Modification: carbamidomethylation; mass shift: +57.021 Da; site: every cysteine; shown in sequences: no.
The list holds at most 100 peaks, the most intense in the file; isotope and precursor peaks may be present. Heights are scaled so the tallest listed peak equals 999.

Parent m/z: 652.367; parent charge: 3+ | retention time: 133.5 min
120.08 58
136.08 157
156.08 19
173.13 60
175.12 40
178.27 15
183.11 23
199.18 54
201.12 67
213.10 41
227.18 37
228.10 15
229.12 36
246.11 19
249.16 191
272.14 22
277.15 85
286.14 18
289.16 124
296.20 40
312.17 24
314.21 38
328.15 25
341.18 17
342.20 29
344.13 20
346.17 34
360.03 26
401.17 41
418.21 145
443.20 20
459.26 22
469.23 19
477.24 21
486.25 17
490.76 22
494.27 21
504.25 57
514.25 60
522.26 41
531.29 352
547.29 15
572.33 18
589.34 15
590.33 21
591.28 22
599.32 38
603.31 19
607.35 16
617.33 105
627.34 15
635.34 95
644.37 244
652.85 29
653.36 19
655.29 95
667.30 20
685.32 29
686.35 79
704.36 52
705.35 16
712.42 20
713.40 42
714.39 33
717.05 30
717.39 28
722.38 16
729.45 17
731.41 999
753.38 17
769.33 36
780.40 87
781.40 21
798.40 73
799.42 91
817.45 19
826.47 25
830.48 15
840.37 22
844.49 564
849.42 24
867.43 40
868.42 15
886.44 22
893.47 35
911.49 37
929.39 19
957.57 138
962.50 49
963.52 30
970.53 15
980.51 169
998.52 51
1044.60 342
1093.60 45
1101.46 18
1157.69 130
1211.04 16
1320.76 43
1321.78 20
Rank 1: IYTGSLYLSLISLLENR (secure)
PTMs: none | Calculated mass: 1954.0775 Da | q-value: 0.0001 | Specificity: one end was not made by the enzyme
Assignments:
* 731.41 = y6
* 844.49 = y7
* 531.29 = y4
* 1044.60 = y9
* 644.37 = y5
* 249.16 = a2
* 980.51 = b9-H2O
* 136.08 = immonium Y
* 418.21 = y3
* 957.57 = y8
* 1157.69 = y10
* 289.16 = y2
* 617.33 = b6-H2O
* 635.34 = b6
* 780.40 = b7-H2O
* 277.15 = b2
* 798.40 = b7
* 201.12 = internal SL
* 173.13 = internal SL-CO
* 504.25 = b5-H2O
* 199.18 = internal LI-CO
* 998.52 = b9
* 1093.60 = b10-H2O
* 1320.76 = y11
* 713.40 = y6-H2O
* 522.26 = b5
* 296.20 = internal LSL-H2O
* 175.12 = y1
* 314.21 = internal LSL
* 227.18 = internal LI
* 911.49 = b8
* 893.47 = b8-H2O
* 826.47 = y7-H2O
* 183.11 = internal SL-H2O
* 272.14 = y2-NH3
* 781.40 = b7-H2O isotope
* 246.11 = internal TGS
* 607.35 = a6
* 970.53 = a9
* 228.10 = internal TGS-H2O

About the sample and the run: The sample is from Staphylococcus aureus. The study asks how Staphylococcus aureus maintains population fitness in stationary phase after growth with excess glucose, proposing that acetate-induced protein damage triggers ClpXP-dependent cell death by degrading antioxidant capacity. Proteomes of a clpP mutant and wild type were compared in stationary phase, with three biological replicates per group. The digesting enzyme was trypsin. Analysis was carried out on Orbitrap Fusion Lumos.